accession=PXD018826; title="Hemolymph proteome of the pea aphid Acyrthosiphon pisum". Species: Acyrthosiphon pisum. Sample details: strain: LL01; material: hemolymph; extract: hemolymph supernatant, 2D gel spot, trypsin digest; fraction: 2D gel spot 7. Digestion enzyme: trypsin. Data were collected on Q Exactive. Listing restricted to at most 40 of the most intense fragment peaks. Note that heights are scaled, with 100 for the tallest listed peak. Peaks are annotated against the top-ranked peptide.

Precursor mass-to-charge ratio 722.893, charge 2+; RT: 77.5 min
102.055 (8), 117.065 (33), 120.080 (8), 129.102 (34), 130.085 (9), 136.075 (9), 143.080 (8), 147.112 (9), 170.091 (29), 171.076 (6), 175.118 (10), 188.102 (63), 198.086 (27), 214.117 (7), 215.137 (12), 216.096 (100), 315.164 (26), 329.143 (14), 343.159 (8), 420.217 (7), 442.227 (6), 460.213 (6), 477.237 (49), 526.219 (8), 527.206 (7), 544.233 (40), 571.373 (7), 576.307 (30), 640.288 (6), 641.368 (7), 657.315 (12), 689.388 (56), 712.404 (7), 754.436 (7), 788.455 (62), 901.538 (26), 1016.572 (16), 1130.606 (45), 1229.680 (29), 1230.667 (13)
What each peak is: a1 (117.07), y1 (175.12), a2 (188.10), b2-H2O (198.09), internal-VN (214.12), b2 (216.10), b3 (315.16), internal-VND (329.14), internal-NDI (343.16), y4 (420.22), internal-VNDI (442.23), y5-NH3 (460.21), y5 (477.24), b5-H2O (526.22), b5-NH3 (527.21), b5 (544.23), y6 (576.31), b6-NH3 (640.29), b6 (657.32), y7 (689.39), y8 (788.46), y9 (901.54), y10 (1016.57), y11 (1130.61), y12 (1229.68)
Likeliest peptide: (cam)-SAVNDIVLVGGSTR (prob. 60%); another sequence or form (prob. 40%)